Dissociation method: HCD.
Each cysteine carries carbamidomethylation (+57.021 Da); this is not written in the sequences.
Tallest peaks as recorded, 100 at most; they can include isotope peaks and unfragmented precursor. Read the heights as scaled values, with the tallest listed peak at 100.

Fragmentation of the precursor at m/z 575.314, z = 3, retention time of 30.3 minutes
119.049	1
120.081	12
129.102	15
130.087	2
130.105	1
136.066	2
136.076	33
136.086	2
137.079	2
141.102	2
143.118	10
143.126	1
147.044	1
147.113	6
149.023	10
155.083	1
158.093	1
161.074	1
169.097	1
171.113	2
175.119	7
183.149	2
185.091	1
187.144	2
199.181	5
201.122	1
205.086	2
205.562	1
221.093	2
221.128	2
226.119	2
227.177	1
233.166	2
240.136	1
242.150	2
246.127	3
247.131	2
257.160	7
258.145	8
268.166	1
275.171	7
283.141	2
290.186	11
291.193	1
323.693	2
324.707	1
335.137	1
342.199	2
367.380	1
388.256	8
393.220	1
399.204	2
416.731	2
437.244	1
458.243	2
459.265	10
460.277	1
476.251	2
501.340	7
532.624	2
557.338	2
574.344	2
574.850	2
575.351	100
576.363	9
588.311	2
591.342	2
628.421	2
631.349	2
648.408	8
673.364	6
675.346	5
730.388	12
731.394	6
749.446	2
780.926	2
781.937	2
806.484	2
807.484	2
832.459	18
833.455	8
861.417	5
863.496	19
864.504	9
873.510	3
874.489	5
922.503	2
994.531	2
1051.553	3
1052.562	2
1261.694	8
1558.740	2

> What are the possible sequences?
1) YGNKPIGMGGTFIIQK 0.99

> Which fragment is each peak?
y1 +K 147.113
y2 +Q 275.171
y3 +I 388.256
y4 +I 501.340
y5 +F 648.408
y5(2+) 324.707
y6 +T 749.446
y7 +G 806.484
y8 +G 863.496
y9 +M 994.531
y10 +G 1051.553
y12 +PI 1261.694
y12(2+) 631.349
y15(2+) +GNK 780.926
b2 +YG 221.093
b3 +N 335.137
b6 +KPI 673.364
b7 +G 730.388
b8 +M 861.417
y1-H2O 129.102
y1-NH3 130.087
y2-H2O 257.160
y2-NH3 258.145
internal IG-CO 143.118
internal IG 171.113
internal II-CO 199.181
internal II 227.177
internal IQ 242.150
internal PIG 268.166
internal PIGM 399.204
imm. F 120.081
imm. Y 136.076
y1-H2O M+1 130.105
imm. Y M+1 137.079
b7 M+1 731.394
y7 M+1 807.484
y8 M+1 864.504
y10 M+1 1052.562